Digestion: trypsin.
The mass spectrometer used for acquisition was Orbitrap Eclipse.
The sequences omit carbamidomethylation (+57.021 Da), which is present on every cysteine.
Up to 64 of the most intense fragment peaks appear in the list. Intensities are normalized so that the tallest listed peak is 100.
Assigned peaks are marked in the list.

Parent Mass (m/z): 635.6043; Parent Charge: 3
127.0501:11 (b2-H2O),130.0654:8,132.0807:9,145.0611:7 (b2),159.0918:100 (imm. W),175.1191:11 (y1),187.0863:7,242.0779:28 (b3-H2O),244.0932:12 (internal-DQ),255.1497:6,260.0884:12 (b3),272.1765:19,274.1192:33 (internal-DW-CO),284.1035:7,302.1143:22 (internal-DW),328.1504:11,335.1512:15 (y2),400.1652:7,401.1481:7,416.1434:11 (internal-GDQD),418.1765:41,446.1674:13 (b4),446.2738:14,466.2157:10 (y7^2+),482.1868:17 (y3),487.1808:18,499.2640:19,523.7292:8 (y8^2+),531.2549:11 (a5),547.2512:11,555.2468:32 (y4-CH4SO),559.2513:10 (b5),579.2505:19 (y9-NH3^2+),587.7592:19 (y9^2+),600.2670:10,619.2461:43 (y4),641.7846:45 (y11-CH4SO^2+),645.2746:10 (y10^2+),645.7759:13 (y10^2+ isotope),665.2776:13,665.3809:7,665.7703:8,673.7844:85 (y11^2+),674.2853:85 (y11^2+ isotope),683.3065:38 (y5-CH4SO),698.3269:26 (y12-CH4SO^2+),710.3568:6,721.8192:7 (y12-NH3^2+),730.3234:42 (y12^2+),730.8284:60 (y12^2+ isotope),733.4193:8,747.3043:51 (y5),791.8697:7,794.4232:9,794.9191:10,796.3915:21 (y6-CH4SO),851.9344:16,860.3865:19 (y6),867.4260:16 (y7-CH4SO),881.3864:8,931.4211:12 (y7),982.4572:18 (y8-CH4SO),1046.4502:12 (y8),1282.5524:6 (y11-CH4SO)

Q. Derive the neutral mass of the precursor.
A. It comes to 1903.791 Da, via (m/z − 1.00728) × 3.

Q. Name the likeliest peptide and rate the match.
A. GSDWLGDQDAIQHM(ox)CR, 0.99